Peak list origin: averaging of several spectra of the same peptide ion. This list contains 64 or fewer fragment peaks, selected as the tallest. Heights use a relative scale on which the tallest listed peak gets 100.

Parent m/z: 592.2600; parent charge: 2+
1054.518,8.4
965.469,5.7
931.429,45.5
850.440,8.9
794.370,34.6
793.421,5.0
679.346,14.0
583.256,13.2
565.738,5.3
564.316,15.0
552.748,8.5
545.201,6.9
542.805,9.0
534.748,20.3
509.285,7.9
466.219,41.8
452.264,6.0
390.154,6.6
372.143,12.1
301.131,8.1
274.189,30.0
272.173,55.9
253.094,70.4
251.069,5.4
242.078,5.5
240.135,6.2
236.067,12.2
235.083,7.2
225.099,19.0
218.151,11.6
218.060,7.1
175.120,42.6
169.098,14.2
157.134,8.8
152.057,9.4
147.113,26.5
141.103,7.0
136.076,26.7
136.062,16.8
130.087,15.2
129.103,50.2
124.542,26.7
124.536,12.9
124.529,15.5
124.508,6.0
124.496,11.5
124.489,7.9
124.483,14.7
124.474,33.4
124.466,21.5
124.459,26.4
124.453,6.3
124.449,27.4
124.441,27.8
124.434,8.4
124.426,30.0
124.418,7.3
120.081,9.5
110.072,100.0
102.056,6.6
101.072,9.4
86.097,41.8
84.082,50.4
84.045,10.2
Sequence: DHHDDEFIR 0.99
Chemical formula: C50H70N16O18; Intensity explained: 41%; Species: Escherichia coli
Fragment annotation:
1054.518,8.4 = unknown
965.469,5.7 = unknown
931.429,45.5 = y7
850.440,8.9 = unknown
794.370,34.6 = y6
793.421,5.0 = unknown
679.346,14.0 = y5
583.256,13.2 = precursor-H2O 2+
565.738,5.3 = unknown
564.316,15.0 = y4
552.748,8.5 = unknown
545.201,6.9 = unknown
542.805,9.0 = unknown
534.748,20.3 = y8 2+
509.285,7.9 = unknown
466.219,41.8 = y7 2+
452.264,6.0 = unknown
390.154,6.6 = b3
372.143,12.1 = b3-H2O
301.131,8.1 = unknown
274.189,30.0 = unknown
272.173,55.9 = unknown
253.094,70.4 = b2
251.069,5.4 = unknown
242.078,5.5 = unknown
240.135,6.2 = unknown
236.067,12.2 = unknown
235.083,7.2 = b2-H2O
225.099,19.0 = a2
218.151,11.6 = unknown
218.060,7.1 = unknown
175.120,42.6 = y1
169.098,14.2 = unknown
157.134,8.8 = unknown
152.057,9.4 = unknown
147.113,26.5 = unknown
141.103,7.0 = unknown
136.076,26.7 = unknown
136.062,16.8 = unknown
130.087,15.2 = unknown
129.103,50.2 = unknown
124.542,26.7 = unknown
124.536,12.9 = unknown
124.529,15.5 = unknown
124.508,6.0 = unknown
124.496,11.5 = unknown
124.489,7.9 = unknown
124.483,14.7 = unknown
124.474,33.4 = unknown
124.466,21.5 = unknown
124.459,26.4 = unknown
124.453,6.3 = unknown
124.449,27.4 = unknown
124.441,27.8 = unknown
124.434,8.4 = unknown
124.426,30.0 = unknown
124.418,7.3 = unknown
120.081,9.5 = immonium F
110.072,100.0 = immonium H
102.056,6.6 = immonium E
101.072,9.4 = unknown
86.097,41.8 = immonium L/I
84.082,50.4 = unknown
84.045,10.2 = immonium E-H2O

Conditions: Biological source: Escherichia coli. Note that fragmentation was by HCD.